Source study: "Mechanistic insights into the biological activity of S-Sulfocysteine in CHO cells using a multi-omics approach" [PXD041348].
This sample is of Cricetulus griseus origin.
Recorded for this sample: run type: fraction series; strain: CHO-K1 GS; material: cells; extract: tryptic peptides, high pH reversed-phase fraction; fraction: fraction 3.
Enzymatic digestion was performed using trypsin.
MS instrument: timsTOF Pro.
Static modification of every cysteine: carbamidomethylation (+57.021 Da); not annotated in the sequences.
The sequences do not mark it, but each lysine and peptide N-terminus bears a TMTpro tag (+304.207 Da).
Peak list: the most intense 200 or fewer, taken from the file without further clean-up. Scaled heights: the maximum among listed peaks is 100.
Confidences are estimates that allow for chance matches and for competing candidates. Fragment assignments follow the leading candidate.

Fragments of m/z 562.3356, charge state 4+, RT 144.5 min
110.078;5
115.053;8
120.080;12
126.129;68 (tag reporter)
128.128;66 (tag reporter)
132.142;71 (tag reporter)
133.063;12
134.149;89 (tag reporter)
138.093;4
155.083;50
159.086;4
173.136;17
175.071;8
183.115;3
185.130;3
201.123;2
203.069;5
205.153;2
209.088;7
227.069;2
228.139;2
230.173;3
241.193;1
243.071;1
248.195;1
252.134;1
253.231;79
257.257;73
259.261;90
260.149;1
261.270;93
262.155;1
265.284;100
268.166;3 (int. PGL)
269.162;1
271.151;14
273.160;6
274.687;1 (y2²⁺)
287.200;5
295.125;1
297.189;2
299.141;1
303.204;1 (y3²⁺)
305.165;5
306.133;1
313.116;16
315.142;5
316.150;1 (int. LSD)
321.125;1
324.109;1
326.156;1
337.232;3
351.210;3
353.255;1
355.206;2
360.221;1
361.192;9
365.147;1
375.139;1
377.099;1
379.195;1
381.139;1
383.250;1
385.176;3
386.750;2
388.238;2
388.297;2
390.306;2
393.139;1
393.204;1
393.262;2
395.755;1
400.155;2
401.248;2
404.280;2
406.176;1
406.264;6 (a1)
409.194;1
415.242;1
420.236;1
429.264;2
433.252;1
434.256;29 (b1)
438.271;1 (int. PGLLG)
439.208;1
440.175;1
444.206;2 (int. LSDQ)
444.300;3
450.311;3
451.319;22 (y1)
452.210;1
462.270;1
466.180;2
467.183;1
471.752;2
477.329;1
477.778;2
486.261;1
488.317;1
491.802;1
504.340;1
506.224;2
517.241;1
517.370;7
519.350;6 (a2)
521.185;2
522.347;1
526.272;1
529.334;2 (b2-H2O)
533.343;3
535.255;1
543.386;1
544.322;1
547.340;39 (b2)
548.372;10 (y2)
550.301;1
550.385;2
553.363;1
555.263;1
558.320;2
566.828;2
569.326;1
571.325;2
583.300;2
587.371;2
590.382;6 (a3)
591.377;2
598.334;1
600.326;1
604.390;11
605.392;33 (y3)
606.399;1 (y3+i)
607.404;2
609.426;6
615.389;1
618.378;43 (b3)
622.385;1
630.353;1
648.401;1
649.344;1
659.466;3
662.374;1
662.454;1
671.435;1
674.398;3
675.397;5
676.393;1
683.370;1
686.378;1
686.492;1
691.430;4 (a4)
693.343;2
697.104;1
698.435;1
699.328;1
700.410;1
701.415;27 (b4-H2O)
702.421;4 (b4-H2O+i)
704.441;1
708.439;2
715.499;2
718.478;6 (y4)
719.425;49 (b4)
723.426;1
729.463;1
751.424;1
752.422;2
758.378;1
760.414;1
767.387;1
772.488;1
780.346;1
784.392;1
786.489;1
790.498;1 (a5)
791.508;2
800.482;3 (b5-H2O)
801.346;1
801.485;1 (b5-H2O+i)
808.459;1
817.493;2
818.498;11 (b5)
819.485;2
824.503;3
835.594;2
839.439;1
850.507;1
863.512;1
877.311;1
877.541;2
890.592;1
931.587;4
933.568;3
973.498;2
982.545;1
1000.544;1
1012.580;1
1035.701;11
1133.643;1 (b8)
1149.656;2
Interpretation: ELATVLSDQPGLLGPK - 0.99
Modified residues: only the fixed ones; Formula: C89[13C]14H174N20[15N]4O30; Precursor error: -2.0 ppm; Share of listed intensity explained: 41%; Residues the ladder does not order: L6-D8, Q9-L12